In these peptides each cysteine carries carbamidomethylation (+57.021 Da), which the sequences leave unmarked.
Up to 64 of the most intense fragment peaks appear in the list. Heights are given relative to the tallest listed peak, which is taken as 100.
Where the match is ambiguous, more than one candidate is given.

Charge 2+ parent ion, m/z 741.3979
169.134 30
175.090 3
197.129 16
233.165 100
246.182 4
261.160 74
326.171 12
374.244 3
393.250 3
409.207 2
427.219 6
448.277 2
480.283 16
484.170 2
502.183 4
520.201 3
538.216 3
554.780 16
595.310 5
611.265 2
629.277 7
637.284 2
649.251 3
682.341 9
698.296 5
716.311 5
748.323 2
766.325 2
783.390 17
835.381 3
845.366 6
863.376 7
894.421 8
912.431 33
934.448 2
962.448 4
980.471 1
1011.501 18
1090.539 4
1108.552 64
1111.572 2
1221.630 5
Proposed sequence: FIIPVETSDSFVK 0.99
Mods: none
Chemical formula: C70H108N14O21
Theoretical neutral mass: 1480.7813 Da
Explained intensity: 87%
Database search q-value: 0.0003
Protein: Pentraxin family member (CRP, B5X672)
Position in protein: 33-45
Stretches of unproven order: F1-I2, V12-K13
Fragment annotation:
169.134 30 int PV-CO
175.090 3 unknown
197.129 16 int PV
233.165 100 a2
246.182 4 y2
261.160 74 b2
326.171 12 int PVE
374.244 3 b3
393.250 3 y3
409.207 2 unknown
427.219 6 int PVET
448.277 2 unknown
480.283 16 y4
484.170 2 unknown
502.183 4 unknown
520.201 3 unknown
538.216 3 unknown
554.780 16 y10++
595.310 5 y5
611.265 2 unknown
629.277 7 int PVETSD
637.284 2 unknown
649.251 3 unknown
682.341 9 y6
698.296 5 unknown
716.311 5 unknown
748.323 2 unknown
766.325 2 unknown
783.390 17 y7
835.381 3 unknown
845.366 6 unknown
863.376 7 unknown
894.421 8 y8-H2O
912.431 33 y8
934.448 2 unknown
962.448 4 unknown
980.471 1 unknown
1011.501 18 y9
1090.539 4 y10-H2O
1108.552 64 y10
1111.572 2 unknown
1221.630 5 y11

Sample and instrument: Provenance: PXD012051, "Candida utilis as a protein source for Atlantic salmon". The origin of the sample is Salmo salar. Proteins were cut into peptides with trypsin. The peptides were measured on Q Exactive.